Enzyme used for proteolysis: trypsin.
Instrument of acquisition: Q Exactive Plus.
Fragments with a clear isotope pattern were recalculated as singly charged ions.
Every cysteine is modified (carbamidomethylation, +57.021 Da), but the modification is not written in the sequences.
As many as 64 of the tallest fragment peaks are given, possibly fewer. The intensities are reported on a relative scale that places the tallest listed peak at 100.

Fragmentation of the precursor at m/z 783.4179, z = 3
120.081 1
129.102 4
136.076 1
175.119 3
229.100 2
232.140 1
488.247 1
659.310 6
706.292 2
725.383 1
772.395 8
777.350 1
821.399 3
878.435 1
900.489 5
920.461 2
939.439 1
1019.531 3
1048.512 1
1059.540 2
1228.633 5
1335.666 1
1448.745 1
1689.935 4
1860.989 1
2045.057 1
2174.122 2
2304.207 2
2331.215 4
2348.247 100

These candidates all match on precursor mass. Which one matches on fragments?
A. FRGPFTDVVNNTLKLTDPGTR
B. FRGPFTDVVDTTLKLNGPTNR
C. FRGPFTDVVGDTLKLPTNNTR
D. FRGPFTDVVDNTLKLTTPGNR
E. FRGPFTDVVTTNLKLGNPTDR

E fits best. How many b and y ions match? 6 for A, 7 for B, 6 for C, 6 for D and 14 for E.

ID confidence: 0.99
Fragment annotation: y1 175.12, y4 488.25, y6 659.31, y7 772.40, y8 900.49, y19 2045.06, b7 821.40, b8 920.46, b9 1019.53, b12 1335.67, b13 1448.75, b15 1689.94, b17 1860.99, b20 2174.12, prec 2348.25, F immonium 120.08